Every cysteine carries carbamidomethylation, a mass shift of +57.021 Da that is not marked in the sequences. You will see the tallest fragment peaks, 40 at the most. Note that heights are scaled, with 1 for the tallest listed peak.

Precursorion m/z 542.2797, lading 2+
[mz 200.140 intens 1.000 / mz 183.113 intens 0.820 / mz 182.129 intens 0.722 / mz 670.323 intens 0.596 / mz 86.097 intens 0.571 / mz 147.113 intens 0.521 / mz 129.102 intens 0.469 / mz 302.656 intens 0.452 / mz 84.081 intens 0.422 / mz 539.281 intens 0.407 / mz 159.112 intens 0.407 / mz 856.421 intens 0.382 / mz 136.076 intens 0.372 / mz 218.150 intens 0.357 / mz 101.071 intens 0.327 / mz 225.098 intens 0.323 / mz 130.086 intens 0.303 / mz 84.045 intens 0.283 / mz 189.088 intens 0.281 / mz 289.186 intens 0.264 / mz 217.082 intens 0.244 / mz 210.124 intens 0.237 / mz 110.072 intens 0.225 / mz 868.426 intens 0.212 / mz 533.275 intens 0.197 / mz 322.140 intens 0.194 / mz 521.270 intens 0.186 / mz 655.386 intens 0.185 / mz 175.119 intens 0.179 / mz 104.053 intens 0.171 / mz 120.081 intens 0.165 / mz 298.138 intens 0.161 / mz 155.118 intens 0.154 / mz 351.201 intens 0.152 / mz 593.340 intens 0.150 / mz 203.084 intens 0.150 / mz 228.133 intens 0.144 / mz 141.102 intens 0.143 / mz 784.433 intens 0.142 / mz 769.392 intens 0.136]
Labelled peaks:
  147.113 y1
  218.150 y2
  289.186 y3
  539.281 y5
  670.323 y6
  769.392 y7
  856.421 y8
  228.133 b2
  129.102 y1-H2O
  130.086 y1-NH3
  521.270 y5-H2O
  210.124 b2-H2O
  298.138 b3-NH3
  101.071 a1
  200.140 a2
  533.275 precursor-H2O++
  322.140 int SYA
  84.045 immonium Q-NH3
  84.081 immonium K-NH3
  104.053 immonium M
  136.076 immonium Y
Candidate: QVSVMSYAAK
Match confidence: secure, 99%
Mods: none | Elemental formula: C47H78N12O15S | Share of listed intensity explained: 56% | Bond coverage: 7 of 9 | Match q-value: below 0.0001 | Order taken from the database: Q1-V2, S6-Y7

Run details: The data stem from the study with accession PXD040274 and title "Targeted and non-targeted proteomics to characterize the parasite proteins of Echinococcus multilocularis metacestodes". The sample material stems from Echinococcus multilocularis. Sample conditions: material: metacestode vesicle tissue; method: nanoLC C18, Q Exactive, data-dependent label-free. The protease here was trypsin. Fragment ions were generated by HCD.